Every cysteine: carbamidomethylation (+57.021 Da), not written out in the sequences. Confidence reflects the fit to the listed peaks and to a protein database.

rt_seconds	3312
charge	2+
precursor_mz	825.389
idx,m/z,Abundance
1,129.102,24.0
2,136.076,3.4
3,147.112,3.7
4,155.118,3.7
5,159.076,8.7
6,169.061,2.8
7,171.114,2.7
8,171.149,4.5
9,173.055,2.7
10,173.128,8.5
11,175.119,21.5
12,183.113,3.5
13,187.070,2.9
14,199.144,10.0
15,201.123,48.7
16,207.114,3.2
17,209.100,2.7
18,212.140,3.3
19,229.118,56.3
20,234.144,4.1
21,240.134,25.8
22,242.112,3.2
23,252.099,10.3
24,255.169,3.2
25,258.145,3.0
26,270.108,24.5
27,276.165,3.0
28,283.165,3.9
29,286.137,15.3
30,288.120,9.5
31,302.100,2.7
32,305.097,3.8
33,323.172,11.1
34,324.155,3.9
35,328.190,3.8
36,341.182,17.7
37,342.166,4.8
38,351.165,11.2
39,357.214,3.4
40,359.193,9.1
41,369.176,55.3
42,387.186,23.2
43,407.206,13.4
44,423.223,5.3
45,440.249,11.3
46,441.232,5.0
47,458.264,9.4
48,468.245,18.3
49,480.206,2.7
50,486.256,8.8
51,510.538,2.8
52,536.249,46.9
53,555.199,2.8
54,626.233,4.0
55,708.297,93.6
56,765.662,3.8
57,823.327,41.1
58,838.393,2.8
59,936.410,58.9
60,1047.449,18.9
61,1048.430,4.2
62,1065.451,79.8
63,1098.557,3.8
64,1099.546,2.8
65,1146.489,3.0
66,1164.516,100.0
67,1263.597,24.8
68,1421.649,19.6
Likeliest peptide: VEGTVVELDGDEMTR (prob. 99%)
Molecular formula: C67H112N18O28S
Explained intensity: 80%
Bond coverage: 12 of 14
Measured neutral mass: 1648.763 Da
Assigned peaks: 159.076 [int(GT)] | 169.061 [int(EG-H2O)] | 171.149 [int(VV-CO)] | 173.055 [int(DG)] | 175.119 [y1] | 187.070 [int(EG)] | 199.144 [int(VV)] | 201.123 [a2] | 229.118 [b2] | 258.145 [a3] | 270.108 [int(EGT-H2O)] | 276.165 [y2] | 286.137 [b3] | 288.120 [int(EGT)] | 302.100 [int(GDE)] | 357.214 [int(GTVV)] | 359.193 [a4] | 369.176 [b4-H2O] | 387.186 [b4] | 407.206 [y3] | 458.264 [a5] | 468.245 [b5-H2O] | 486.256 [b5] | 536.249 [y4] | 708.297 [y6] | 823.327 [y7] | 936.410 [y8] | 1047.449 [y9-H2O] | 1048.430 [y9-NH3] | 1065.451 [y9] | 1164.516 [y10] | 1263.597 [y11] | 1421.649 [y13]

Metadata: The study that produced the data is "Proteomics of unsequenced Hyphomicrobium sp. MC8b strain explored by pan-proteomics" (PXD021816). The sample was taken from Hyphomicrobium sp. MC8b. Recorded for this sample: strain: MC8b; material: cells; medium: mineral minimal medium; time: exponential phase; genome: PRJEB40967. Protease: trypsin. Instrument of acquisition: Q Exactive HF.